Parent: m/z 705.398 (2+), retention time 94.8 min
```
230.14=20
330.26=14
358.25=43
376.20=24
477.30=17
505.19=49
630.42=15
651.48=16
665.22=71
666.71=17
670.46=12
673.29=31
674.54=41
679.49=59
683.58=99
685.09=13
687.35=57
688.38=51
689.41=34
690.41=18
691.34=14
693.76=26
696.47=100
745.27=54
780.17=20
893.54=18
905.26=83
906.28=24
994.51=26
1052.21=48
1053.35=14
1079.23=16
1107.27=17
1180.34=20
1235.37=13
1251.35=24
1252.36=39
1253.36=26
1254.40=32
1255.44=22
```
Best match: (+229.16)-TWLDSMAK(+229.16) (near certain, 99%)
Modified residues: a TMT 6/10/11-plex tag on the N-terminus and a TMT 6/10/11-plex tag on K8
Theoretical neutral mass: 1408.7790 Da
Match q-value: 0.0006
From protein: Dedicator of cytokinesis protein 11 (DOCK11, Q5JSL3)
Residues: 1620-1627
Taxon: Homo sapiens
Order taken from the database: S5-A7
Peak identities: 358.25 [y1-H2O] | 376.20 [y1] | 630.42 [b3] | 665.22 [y4] | 696.47 [precursor-H2O++] | 745.27 [b4] | 780.17 [y5] | 893.54 [y6] | 1079.23 [y7]

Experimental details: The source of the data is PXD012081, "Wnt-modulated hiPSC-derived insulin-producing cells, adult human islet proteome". Organism of origin: Homo sapiens. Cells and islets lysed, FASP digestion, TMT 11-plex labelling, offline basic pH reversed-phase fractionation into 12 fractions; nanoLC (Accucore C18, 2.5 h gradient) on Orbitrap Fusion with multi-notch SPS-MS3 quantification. Sample details: run type: fraction series; material: hiPSC-derived pancreatic endocrine cells and adult pancreatic islets (mixed in TMT pool); extract: basic pH reversed-phase peptide fraction. The peptides result from digestion with trypsin. Spectra were recorded on Orbitrap Fusion using CID fragmentation. Expect fragment mass errors of up to 0.5 m/z.